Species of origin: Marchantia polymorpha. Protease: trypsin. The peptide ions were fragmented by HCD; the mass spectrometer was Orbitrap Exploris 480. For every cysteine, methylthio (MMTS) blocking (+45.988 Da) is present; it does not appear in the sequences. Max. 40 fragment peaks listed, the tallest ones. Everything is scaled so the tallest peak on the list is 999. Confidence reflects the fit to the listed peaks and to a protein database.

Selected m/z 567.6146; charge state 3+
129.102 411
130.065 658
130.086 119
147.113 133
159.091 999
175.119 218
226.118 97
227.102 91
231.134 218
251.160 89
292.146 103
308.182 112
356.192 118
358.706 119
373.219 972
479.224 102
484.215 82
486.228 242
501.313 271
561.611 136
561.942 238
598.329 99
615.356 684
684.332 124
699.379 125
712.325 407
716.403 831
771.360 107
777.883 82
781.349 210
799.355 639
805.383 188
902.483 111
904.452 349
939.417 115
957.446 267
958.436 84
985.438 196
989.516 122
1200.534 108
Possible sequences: {"AEREPESWTNKPTR": "near certain, 99%"}
Mods: none
Formula: C72H113N23O25
Error: -3.4 ppm
Intensity explained: 75%
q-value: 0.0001
Order not fixed by the main ion series: A1-E4, P12-T13
Identified fragments: 175.12 y1, 373.22 y3, 501.31 y4, 251.16 y4++, 615.36 y5, 308.18 y5++, 716.40 y6, 358.71 y6++, 902.48 y7, 989.52 y8, 486.23 b4, 292.15 b5++, 712.33 b6, 799.36 b7, 985.44 b8, 1200.53 b10, 356.19 y3-NH3, 598.33 y5-NH3, 699.38 y6-NH3, 781.35 b7-H2O, 484.22 b8-H2O++, 684.33 a6, 771.36 a7, 957.45 a8, 561.61 prec-H2O+++, 561.94 prec-NH3+++, 227.10 int. EP, 159.09 immonium W